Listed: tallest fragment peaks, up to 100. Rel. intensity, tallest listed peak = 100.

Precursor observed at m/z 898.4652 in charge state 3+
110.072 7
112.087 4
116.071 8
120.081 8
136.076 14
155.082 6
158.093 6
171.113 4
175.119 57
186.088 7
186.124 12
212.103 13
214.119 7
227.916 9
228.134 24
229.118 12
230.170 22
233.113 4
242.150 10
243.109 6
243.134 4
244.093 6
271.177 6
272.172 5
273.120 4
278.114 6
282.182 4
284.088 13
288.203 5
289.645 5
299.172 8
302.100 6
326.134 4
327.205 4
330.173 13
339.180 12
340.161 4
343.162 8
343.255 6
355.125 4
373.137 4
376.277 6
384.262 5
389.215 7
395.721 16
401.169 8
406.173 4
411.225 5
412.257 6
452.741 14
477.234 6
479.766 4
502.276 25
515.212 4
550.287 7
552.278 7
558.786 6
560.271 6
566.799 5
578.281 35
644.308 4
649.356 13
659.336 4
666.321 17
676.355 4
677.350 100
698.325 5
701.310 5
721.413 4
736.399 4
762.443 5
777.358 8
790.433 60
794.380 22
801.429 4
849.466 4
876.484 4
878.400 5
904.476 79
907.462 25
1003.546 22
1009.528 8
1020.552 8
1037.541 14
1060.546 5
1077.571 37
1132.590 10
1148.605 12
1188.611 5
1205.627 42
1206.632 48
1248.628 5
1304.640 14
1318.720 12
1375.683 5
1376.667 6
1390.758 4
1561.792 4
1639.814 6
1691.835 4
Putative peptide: [TMT6plex]-SC[Carbamidomethyl]TVLNVEGDALGAGLLQNYVDR
Confidence: 99%
Calculated monoisotopic mass: 2692.3693 Da; Share of listed intensity explained: 75%; Source protein: Neutral amino acid transporter B(0) (SLC1A5, Q15758); Position in protein: 466-488; Protein's organism: Homo sapiens
Marked peaks: 112.09 [imm(R-NH3)] | 136.08 [imm(Y)] | 158.09 [y1-NH3] | 171.11 [int. LG] | 175.12 [y1] | 186.09 [int. GAG] | 186.12 [int. NV-CO] | 214.12 [int. NV] | 228.13 [int. LN] | 229.12 [int. VE] | 230.17 [whole tag] | 242.15 [int. LQ] | 243.11 [int. QN] | 244.09 [int. GDA] | 273.12 [y2-NH3] | 278.11 [int. NY] | 284.09 [int. EGD-H2O] | 299.17 [int. LGAG] | 302.10 [int. EGD] | 327.21 [int. VLN] | 343.16 [int. NVE] | 373.14 [int. EGDA] | 389.22 [y3] | 401.17 [int. VEGD] | 406.17 [int. QNY] | 412.26 [int. GLLQ] | 477.23 [b2] | 550.29 [a3] | 552.28 [y4] | 560.27 [b3-H2O] | 578.28 [b3] | 649.36 [a4] | 659.34 [b4-H2O] | 666.32 [y5] | 677.35 [b4] | 762.44 [a5] | 777.36 [y6-NH3] | 790.43 [b5] | 794.38 [y6] | 876.48 [a6] | 904.48 [b6] | 907.46 [y7] | 1003.55 [b7] | 1020.55 [y8] | 1060.55 [y9-NH3] | 1077.57 [y9] | 1132.59 [b8] | 1148.61 [y10] | 1188.61 [y11-NH3] | 1205.63 [y11] | 1206.63 [y11 isotope] | 1304.64 [b10] | 1318.72 [y12] | 1375.68 [b11] | 1561.79 [y15]

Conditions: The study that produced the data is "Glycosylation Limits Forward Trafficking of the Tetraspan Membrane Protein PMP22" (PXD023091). The sample is from Homo sapiens. Conditions of this sample: strain: HEK293; material: cell lysate; treatment: anti-myc co-immunoprecipitation (PMP22 bait); extract: anti-myc immunoprecipitate; method: TMT 6-plex, MudPIT LC-MS/MS. The sample was digested using trypsin. Ions fragmented via HCD.